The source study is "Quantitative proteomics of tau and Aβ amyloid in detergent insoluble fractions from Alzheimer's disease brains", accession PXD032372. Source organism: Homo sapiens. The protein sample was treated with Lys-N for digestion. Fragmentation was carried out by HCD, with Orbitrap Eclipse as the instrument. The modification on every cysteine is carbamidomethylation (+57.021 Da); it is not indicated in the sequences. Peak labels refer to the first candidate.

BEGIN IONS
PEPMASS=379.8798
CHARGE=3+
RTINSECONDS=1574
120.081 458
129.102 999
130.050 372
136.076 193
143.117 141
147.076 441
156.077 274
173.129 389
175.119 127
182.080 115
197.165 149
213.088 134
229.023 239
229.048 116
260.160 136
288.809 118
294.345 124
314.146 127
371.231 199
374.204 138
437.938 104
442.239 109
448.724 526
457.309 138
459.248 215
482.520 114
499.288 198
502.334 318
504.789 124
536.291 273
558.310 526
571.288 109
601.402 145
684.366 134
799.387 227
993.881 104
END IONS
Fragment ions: 156.08 = y1, 314.15 = y3, 442.24 = y4, 571.29 = y5, 684.37 = y6, 799.39 = y7, 448.72 = y8++, 374.20 = precursor-NH3+++
First choice: KLPDLEKTGH
Chance of being right: 0.99
Next best: none close
PTMs: none
Chemical formula: C50H84N14O16
Monoisotopic mass: 1136.6190 Da
Matched intensity: 20%
Bonds covered: 7 of 9
Protein: Golgi-resident adenosine 3',5'-bisphosphate 3'-phosphatase (BPNT2, Q9NX62)
Position in protein: 349-358
Species: Homo sapiens
Observed mass: 1136.618 Da